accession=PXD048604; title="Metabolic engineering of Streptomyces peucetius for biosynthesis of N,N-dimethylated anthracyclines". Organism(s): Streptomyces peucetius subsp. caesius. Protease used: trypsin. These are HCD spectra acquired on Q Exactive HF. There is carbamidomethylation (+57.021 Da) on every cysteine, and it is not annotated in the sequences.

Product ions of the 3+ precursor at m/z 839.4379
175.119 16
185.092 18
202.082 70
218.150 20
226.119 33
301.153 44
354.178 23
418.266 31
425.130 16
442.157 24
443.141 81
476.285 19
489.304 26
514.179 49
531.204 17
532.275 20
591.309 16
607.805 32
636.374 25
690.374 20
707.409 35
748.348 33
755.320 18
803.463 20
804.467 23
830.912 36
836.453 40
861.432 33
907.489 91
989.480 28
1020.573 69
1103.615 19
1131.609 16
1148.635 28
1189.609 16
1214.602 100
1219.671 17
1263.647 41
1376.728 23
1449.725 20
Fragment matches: 175.119 y(1) | 532.275 y(4) | 748.348 y(6) | 861.432 y(7) | 1214.602 y(10) | 607.805 y(10)^2 | 1189.609 b(11) | 354.178 internal PQQ
Assignment: EKAEGVILDAYLPQQLTDDELR, probability 0.90
Chemical formula: C110H178N28O39 | Theoretical neutral mass: 2515.2806 Da | Bond coverage: 6 of 21 | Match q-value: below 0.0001 | Source protein: GatB/YqeY domain-containing protein (OGH68_20005, A0ABY6IC18) | Taxon: Streptomyces peucetius | Measured neutral mass: 2515.292 Da
Probable co-eluting peptide: QTDDAQLAEAFASLAK (2+, m/z 839.92): 218.150 y(2) | 418.266 y(4) | 489.304 y(5) | 531.204 b(5) | 636.374 y(6) | 707.409 y(7) | 836.453 y(8) | 907.489 y(9) | 1020.573 y(10) | 1148.635 y(11) | 1219.671 y(12) | 1449.725 y(14)